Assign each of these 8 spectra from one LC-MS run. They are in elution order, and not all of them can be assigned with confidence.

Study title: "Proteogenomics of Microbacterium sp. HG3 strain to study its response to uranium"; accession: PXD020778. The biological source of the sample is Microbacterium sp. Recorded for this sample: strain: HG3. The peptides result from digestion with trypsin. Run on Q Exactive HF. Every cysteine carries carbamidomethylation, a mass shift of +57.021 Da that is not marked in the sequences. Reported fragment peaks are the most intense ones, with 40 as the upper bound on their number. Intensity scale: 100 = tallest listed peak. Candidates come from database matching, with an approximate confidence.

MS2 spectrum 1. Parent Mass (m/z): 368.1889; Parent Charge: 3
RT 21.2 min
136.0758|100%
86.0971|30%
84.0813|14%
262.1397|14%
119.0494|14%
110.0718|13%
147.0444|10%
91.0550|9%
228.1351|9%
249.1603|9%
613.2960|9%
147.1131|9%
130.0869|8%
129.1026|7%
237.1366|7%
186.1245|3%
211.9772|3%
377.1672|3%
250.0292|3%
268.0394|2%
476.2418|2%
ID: YLNVHVDDK
Confidence: confident, 99%
Other contenders: none
Calculated mass: 1101.5455 Da
Neutral mass: 1101.545 Da
Residues the ladder does not order: Y1-V4, H5-V6
Interpreted peaks:
136.08	imm. Y
86.10	imm. L/I
84.08	imm. K-NH3
262.14	y2
110.07	imm. H
228.14	int(LN)
249.16	a2
613.30	y5
147.11	y1
130.09	y1-NH3
129.10	y1-H2O
237.14	int(VH)
377.17	y3

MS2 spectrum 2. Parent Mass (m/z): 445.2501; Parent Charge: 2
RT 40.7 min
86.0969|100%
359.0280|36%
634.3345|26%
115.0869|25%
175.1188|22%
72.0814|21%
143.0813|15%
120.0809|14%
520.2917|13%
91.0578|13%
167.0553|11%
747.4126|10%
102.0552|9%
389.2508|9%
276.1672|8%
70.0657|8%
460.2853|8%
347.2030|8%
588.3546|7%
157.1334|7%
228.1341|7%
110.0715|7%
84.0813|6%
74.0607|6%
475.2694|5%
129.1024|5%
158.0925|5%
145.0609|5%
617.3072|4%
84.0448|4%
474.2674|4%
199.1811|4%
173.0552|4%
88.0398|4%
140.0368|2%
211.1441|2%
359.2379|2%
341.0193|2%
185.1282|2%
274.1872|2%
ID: AALNMLTR
Confidence: confident, 99%
Other contenders: none
Calculated mass: 888.4851 Da
Neutral mass: 888.486 Da
Residues the ladder does not order: none
Interpreted peaks:
86.10	imm. L/I
634.33	y5
115.09	a2
175.12	y1
143.08	b2
520.29	y4
747.41	y6
389.25	y3
276.17	y2
157.13	int(AL-CO)
228.13	int(LN)
74.06	imm. T
158.09	y1-NH3
617.31	y5-NH3
185.13	int(AL)

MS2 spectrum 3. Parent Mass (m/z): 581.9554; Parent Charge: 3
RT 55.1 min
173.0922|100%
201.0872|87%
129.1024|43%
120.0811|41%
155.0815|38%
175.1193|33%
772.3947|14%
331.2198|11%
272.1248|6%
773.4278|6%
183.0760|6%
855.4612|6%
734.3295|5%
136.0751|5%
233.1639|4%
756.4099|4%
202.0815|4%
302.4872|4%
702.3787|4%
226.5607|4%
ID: AEAEGDDAIVAEIERR
Confidence: probable, 90%
Other contenders: none
Calculated mass: 1742.8435 Da
Neutral mass: 1742.844 Da
Residues the ladder does not order: A1-E2, E4-V10, A11-E14
Interpreted peaks:
173.09	a2
201.09	b2
175.12	y1
772.39	y14++
331.22	y2
272.12	b3
773.43	y6
183.08	b2-H2O

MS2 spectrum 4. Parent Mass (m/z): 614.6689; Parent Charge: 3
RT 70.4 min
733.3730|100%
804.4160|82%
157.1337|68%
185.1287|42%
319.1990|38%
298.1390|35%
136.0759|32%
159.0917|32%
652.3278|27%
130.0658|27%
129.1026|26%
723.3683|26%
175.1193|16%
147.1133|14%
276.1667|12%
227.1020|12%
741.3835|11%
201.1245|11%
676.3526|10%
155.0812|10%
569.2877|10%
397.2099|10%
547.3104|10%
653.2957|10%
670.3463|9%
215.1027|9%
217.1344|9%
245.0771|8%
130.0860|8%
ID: LAPEAVTATALAGEDITAK
Confidence: probable, 90%
Other contenders: none
Calculated mass: 1840.9782 Da
Neutral mass: 1840.985 Da
Residues the ladder does not order: L1-A2, P3-L11, D15-I16, T17-A18
Interpreted peaks:
733.37	y7
804.42	y8
157.13	a2
185.13	b2
319.20	y3
298.14	int(APE)
129.10	y1-H2O
147.11	y1
227.10	int(PE)
201.12	y2-NH3
676.35	y6
397.21	int(PEAV)
547.31	y5
245.08	int(ED)
130.09	y1-NH3

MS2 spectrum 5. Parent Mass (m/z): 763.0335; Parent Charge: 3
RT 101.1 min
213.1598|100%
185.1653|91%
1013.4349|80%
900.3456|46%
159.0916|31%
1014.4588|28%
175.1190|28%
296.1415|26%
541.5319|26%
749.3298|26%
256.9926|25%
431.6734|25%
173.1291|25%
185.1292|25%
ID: VLVEGETFANTLLDYDSMNR
Confidence: possible, 60%
Other contenders: none
Neutral mass: 2286.079 Da
Interpreted peaks:
213.16	b2
185.17	a2
1013.43	y8
900.35	y7
175.12	y1

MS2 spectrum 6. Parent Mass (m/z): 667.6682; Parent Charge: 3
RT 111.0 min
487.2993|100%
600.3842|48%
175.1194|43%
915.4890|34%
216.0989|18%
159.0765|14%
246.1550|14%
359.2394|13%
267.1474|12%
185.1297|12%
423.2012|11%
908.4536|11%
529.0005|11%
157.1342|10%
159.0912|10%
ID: FFQYWTNVDAELGAALR
Confidence: probable, 90%
Other contenders: none
Calculated mass: 1999.9792 Da
Neutral mass: 1999.983 Da
Residues the ladder does not order: F1-Q3, Y4-V8, D9-E11, G13-A14, A15-L16
Interpreted peaks:
487.30	y5
600.38	y6
175.12	y1
915.49	y9
216.10	int(TN)
359.24	y3
267.15	a2
185.13	int(AL)
423.20	b3
157.13	int(AL-CO)
159.09	imm. W

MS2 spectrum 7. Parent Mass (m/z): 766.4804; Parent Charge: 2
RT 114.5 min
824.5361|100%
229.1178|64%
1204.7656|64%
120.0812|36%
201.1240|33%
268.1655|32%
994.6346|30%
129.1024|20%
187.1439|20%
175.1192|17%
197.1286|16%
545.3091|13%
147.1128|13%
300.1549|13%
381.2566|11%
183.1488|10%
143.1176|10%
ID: VEVPLGLPLLVGGIR
Confidence: probable, 90%
Other contenders: none
Calculated mass: 1530.9497 Da
Neutral mass: 1530.946 Da
Residues the ladder does not order: V1-E2, P4-L5, G6-L7, P8-I14
Interpreted peaks:
824.54	y8
229.12	b2
1204.77	y12
201.12	a2
268.17	int(PLG)
994.63	y10
175.12	y1
197.13	int(VP)

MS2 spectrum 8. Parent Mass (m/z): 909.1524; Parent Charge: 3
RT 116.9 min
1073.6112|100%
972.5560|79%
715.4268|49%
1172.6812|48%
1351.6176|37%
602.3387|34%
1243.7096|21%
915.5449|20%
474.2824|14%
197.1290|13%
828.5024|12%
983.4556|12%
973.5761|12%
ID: LGDQPTHYALEGSIAVTGSLIQWLR
Confidence: probable, 90%
Other contenders: none
Calculated mass: 2724.4235 Da
Neutral mass: 2724.435 Da
Residues the ladder does not order: L1-A9, L10-I14, W23-R25
Interpreted peaks:
1073.61	y9
972.56	y8
715.43	y5
1172.68	y10
1351.62	b13-H2O
602.34	y4
1243.71	y11
915.54	y7
474.28	y3
828.50	y6
983.46	b9